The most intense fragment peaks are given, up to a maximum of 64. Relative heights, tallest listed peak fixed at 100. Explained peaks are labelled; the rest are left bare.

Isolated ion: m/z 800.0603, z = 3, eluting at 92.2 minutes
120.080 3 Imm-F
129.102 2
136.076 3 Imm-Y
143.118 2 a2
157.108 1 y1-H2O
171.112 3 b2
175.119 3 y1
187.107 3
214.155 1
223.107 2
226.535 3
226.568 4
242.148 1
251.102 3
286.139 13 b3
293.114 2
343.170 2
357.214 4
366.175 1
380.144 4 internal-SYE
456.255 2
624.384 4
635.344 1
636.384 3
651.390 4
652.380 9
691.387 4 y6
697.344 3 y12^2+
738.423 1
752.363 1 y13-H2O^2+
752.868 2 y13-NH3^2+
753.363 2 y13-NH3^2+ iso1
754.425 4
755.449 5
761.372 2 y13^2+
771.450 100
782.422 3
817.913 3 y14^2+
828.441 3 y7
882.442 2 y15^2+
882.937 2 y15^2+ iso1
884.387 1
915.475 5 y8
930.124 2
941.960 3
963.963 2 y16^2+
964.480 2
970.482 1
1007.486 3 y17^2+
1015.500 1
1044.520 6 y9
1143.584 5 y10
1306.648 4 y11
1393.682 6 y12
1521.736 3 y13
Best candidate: LGDVSYEIQSYVESHGFNVVR
Estimated probability: 99%
Formula: C107H160N28O35
Calculated monoisotopic mass: 2397.1601 Da
Mass error: -0.4 ppm
Share of listed intensity explained: 34%
Bond coverage: 15 of 20
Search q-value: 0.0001
Source protein: Methionine aminopeptidase (map, H9UD75)
Observed mass: 2397.159 Da

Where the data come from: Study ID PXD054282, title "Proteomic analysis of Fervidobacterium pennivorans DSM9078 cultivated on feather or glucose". Source species: Fervidobacterium pennivorans DSM 9078. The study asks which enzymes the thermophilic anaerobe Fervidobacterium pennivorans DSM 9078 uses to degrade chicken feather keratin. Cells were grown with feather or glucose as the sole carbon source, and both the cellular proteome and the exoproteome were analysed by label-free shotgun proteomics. Sample details: strain: DSM 9078; genome: CP003260. Peptides were produced with trypsin as the protease. The data come from Orbitrap Exploris 480.